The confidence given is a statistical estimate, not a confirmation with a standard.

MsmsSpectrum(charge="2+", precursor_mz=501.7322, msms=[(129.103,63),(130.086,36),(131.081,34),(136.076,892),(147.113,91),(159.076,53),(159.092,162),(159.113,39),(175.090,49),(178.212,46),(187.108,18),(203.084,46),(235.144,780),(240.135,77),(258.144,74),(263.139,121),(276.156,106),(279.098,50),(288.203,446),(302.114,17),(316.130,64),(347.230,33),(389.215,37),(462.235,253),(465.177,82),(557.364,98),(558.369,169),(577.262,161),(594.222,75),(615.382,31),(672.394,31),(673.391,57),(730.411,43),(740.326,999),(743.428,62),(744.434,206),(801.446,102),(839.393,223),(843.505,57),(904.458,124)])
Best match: YVYDWEK
Est. probability: 99%
Also possible: none in contention
PTMs: none
Formula: C49H63N9O14
Backbone bonds with an ion: 6 of 6
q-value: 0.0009
Source protein: Manganese-transporting ATPase 13A1 (LOC113501493, A0A7E5WCL3)
Protein positions: 140-146
Order taken from the database: none
Peak assignments:
129.103	y1-18
130.086	y1-17
136.076	immonium Y
147.113	y1
159.092	immonium W
235.144	a2
258.144	y2-18
263.139	b2
276.156	y2
279.098	internal YD
302.114	internal DW
316.130	internal WE
462.235	y3
465.177	internal YDW
577.262	y4
594.222	internal YDWE
740.326	y5
839.393	y6

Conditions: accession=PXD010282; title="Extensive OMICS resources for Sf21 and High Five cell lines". Organisms in this study: Spodoptera frugiperda and Trichoplusia ni. The sample: strain: High Five; material: cells; extract: tryptic peptides, high pH reversed-phase prefractionated; method: MaxQuant Andromeda peak list, HCD FTMS. Protease: trypsin. Note that fragments of known charge are reported as if singly charged.